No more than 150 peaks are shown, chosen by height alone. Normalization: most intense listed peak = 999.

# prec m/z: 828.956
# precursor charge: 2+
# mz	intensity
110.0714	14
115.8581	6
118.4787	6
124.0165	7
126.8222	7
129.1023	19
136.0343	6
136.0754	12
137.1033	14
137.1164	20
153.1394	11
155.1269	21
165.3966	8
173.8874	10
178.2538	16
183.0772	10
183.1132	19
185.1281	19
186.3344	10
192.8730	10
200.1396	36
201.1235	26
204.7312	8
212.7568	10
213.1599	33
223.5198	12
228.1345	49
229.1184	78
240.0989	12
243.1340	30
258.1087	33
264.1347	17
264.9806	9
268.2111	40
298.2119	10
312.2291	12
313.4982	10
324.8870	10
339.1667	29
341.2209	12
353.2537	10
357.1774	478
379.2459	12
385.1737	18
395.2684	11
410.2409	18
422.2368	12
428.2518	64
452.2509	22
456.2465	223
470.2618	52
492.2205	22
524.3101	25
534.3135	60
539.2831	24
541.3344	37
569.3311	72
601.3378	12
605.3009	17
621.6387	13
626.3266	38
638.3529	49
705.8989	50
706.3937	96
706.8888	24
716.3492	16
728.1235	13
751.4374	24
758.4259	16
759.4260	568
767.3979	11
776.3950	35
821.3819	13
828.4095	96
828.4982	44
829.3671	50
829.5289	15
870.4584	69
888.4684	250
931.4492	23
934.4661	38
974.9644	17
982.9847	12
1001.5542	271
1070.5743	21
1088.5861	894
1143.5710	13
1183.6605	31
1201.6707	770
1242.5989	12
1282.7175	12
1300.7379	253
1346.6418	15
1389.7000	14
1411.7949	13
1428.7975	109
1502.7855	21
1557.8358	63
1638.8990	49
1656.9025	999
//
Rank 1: VEQVLSLEPQHELK[Label:13C(6)15N(2)] (0.99)
Theoretical neutral mass: 1655.8974 Da; Bond coverage: 11 of 13; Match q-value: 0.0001; Taxon: Homo sapiens; Measured neutral mass: 1655.897 Da; Stretches of unproven order: P9-Q10, H11-E12
Identified fragments: immonium H (110.0714) | y1-H2O (137.1164) | y1 (155.1269) | int QV-CO (200.1396) | a2 (201.1235) | int VL (213.1599) | int QV (228.1345) | b2 (229.1184) | int EQ-H2O (240.0989) | int LE (243.1340) | int EQ (258.1087) | y2 (268.2111) | b3-H2O (339.1667) | int QVL (341.2209) | b3 (357.1774) | y3-H2O (379.2459) | a4 (428.2518) | b4 (456.2465) | int EQVL (470.2618) | int EPQH (492.2205) | y4 (534.3135) | a5 (541.3344) | b5 (569.3311) | y10++ (601.3378) | int PQHEL (605.3009) | b6-H2O (638.3529) | y12-H2O++ (705.8989) | y12-NH3++ (706.3937) | y12-NH3++ M+1 (706.8888) | b7-H2O (751.4374) | y6 (759.4260) | y7-H2O (870.4584) | y7 (888.4684) | y8 (1001.5542) | y9-H2O (1070.5743) | y9 (1088.5861) | y10-H2O (1183.6605) | y10 (1201.6707) | y11-H2O (1282.7175) | y11 (1300.7379) | b12 (1389.7000) | y12 (1428.7975) | b13 (1502.7855) | y13 (1557.8358) | parent (1656.9025)

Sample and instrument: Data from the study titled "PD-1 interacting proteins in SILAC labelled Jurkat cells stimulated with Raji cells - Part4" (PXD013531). The sample derives from Homo sapiens. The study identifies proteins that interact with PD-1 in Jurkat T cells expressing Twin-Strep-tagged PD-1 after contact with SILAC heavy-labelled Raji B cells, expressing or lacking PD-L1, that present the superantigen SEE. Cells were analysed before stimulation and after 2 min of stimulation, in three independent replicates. Recorded for this sample: strain: Jurkat T cells with heavy-labelled Raji B cells; material: PD-1-OST affinity-purified complexes from cell lysate; extract: Strep-Tactin affinity purification. The proteins underwent trypsin digestion. Instrument for these spectra: Orbitrap Fusion Lumos. Fragments with a clear isotope pattern were recalculated as singly charged ions.